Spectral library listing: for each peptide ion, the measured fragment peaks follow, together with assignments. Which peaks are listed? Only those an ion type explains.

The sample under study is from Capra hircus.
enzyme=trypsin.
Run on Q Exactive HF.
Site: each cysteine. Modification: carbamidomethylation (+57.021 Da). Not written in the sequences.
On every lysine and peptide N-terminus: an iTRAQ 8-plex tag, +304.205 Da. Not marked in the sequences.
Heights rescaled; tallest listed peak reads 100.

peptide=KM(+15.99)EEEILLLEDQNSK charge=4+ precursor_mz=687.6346
101.071 | 8 <imm Q>
102.055 | 9 <imm E>
199.181 | 6 <internal IL-CO>
227.175 | 5 <internal IL>
243.133 | 5 <internal EI>
244.093 | 6 <internal DQ>
369.256 | 9 <b1²⁺>
381.724 | 3 <y4-H2O²⁺>
442.774 | 3 <b2²⁺>
451.315 | 18 <y1>
507.294 | 7 <b3²⁺>
538.346 | 23 <y2>
571.819 | 14 <b4²⁺>
627.335 | 3 <b5-H2O²⁺>
635.362 | 7 <y3-NH3>
636.338 | 100 <b5²⁺>
652.388 | 15 <y3>
683.875 | 3 <b6-H2O²⁺>
692.880 | 88 <b6²⁺>
749.422 | 57 <b7²⁺>
763.420 | 6 <y4-NH3>
780.444 | 3 <y4>
805.965 | 14 <b8²⁺>
895.476 | 3 <y5>
Confidence in the match: 99%